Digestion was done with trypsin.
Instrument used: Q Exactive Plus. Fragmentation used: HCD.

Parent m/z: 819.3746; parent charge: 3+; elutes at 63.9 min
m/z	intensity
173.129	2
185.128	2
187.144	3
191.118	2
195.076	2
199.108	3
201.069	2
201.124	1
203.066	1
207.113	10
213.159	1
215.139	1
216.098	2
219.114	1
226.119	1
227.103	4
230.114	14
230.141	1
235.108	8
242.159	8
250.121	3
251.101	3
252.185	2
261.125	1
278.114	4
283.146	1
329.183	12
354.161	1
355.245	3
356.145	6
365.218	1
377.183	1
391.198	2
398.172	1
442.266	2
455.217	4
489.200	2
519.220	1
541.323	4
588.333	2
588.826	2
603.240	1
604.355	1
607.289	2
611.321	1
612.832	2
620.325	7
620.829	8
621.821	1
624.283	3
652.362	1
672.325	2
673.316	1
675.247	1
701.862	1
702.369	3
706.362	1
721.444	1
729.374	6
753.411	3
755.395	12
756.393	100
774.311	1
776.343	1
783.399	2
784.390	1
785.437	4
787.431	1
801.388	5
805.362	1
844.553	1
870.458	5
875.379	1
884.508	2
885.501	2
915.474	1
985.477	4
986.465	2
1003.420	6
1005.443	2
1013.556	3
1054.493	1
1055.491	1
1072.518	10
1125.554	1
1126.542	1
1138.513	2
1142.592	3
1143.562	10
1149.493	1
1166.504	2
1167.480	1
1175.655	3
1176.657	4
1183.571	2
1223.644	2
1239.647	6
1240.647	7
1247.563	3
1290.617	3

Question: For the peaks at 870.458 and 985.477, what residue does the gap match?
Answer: Taking the difference yields 115.019, in agreement with aspartate (D), residue mass 115.027.

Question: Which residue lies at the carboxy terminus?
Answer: Lysine, symbol K.

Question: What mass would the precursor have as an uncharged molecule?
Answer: 2455.102 Da, the result of (m/z minus 1.00728) times 3.

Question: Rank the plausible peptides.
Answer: TQVIDDESDYFASDSNQWLSK(+8.01) [0.99]

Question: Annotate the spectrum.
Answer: b2 at 230.114, y2 at 242.159, b3 at 329.183, y3 at 355.245, b4 at 442.266, y4 at 541.323, y5-NH3 at 652.362, b6 at 672.325, y13-NH3(2+) at 776.343, y7 at 870.458, y8 at 985.477, b9 at 1003.420, y9-H2O at 1054.493, y9-NH3 at 1055.491, y9 at 1072.518, y10-H2O at 1125.554, y10-NH3 at 1126.542, y10 at 1143.562, b10 at 1166.504, y11 at 1290.617

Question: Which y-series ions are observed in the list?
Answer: y2, y3, y4, y7, y8, y9, y10 and y11.

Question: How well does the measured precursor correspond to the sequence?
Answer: The error is +4.6 ppm, given a calculated m/z of 819.3708.

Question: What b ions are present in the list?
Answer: b2, b3, b4, b6, b9 and b10.

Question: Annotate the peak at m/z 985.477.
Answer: m/z 985.477 represents y8, namely the last 8 residues (DSNQWLSK), charge 1+.